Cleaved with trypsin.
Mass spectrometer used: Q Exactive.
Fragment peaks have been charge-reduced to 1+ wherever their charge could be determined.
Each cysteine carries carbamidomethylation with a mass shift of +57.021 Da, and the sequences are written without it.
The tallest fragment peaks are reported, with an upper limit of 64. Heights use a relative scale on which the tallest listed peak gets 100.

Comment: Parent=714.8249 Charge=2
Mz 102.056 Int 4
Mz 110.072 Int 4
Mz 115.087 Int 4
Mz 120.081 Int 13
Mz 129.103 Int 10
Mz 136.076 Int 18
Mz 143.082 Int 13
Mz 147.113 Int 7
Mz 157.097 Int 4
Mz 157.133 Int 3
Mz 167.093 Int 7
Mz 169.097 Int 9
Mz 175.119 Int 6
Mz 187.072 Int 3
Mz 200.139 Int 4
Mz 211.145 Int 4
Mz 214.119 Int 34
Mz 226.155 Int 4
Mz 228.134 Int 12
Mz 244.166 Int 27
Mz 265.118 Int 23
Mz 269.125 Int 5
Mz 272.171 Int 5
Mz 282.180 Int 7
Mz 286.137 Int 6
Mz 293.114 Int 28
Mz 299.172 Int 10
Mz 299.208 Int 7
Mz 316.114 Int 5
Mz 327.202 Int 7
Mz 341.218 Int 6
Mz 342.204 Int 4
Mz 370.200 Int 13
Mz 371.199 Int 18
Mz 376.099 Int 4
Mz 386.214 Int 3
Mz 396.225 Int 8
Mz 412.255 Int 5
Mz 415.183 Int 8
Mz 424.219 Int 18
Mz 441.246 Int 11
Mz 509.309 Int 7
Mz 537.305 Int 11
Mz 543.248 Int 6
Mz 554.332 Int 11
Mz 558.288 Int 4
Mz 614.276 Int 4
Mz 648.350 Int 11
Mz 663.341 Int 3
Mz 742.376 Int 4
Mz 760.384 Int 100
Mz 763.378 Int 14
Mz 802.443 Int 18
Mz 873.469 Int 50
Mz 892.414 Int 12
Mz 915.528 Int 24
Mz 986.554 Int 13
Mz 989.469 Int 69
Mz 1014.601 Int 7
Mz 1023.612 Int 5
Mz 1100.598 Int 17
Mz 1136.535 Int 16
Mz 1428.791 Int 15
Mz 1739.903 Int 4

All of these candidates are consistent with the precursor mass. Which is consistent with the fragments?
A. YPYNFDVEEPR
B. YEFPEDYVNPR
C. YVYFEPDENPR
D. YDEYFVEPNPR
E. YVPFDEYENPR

Best fit: B

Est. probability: 99%
Labelled peaks:
mz,ion
175.12,y1
272.17,y2
386.21,y3
648.35,y5
763.38,y6
892.41,y7
989.47,y8
1136.54,y9
293.11,b2
265.12,a2
102.06,immonium E
120.08,immonium F
136.08,immonium Y